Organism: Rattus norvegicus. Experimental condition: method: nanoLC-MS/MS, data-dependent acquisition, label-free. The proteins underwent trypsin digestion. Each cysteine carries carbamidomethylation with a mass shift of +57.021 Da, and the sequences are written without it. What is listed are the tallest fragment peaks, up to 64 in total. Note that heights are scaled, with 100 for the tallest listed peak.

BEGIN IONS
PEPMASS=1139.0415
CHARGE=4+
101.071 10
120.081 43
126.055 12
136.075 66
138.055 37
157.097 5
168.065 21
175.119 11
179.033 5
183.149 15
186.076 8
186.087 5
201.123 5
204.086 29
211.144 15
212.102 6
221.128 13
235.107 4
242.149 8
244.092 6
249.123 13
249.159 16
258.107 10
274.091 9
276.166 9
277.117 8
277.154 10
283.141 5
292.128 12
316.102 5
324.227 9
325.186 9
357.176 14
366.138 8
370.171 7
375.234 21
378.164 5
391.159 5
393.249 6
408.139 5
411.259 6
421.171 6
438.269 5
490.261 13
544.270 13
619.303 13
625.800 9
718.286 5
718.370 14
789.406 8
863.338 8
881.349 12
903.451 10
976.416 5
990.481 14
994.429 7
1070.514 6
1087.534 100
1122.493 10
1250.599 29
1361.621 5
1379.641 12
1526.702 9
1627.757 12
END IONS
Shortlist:
1) IYEDSDSALQLQDFYQEVANPLLSSVTFEYPSNAVEDVTR (0.90)
Chemical formula: C202H302N48O72; Monoisotopic mass: 4552.1446 Da; Precursor error: -1.7 ppm; Explained intensity: 82%; Backbone bonds with an ion: 18 of 39; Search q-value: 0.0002; Source protein: Inter alpha-trypsin inhibitor, heavy chain 4 (Itih4, F7EYF5); Position in protein: 440-479; Observed mass: 4552.137 Da
Fragment assignments: 101.071 = imm Q | 120.081 = imm F | 136.075 = imm Y | 175.119 = y1+ | 183.149 = internal PL-CO | 186.087 = internal AN | 201.123 = internal LS | 211.144 = internal PL | 212.102 = internal NP | 221.128 = internal TF-CO | 242.149 = internal LQ | 244.092 = internal QD | 249.123 = internal TF | 249.159 = a2+ | 258.107 = internal QE | 276.166 = y2+ | 277.117 = internal FE | 277.154 = b2+ | 283.141 = internal ANP | 292.128 = internal YQ | 324.227 = internal PLL | 325.186 = internal NPL | 357.176 = internal LQD | 370.171 = internal PSNA | 375.234 = y3+ | 378.164 = internal TFE | 391.159 = internal QDF | 408.139 = internal YED | 411.259 = internal PLLS | 421.171 = internal YQE | 438.269 = internal NPLL | 490.261 = y4+ | 544.270 = y10++ | 619.303 = y5+ | 625.800 = y11++ | 718.370 = y6+ | 789.406 = y7+ | 863.338 = b8-H2O+ | 881.349 = b8+ | 903.451 = y8+ | 976.416 = b9-H2O+ | 990.481 = y9+ | 994.429 = b9+ | 1070.514 = y10-NH3+ | 1087.534 = y10+ | 1122.493 = b10+ | 1250.599 = y11+ | 1361.621 = y12-H2O+ | 1379.641 = y12+ | 1526.702 = y13+ | 1627.757 = y14+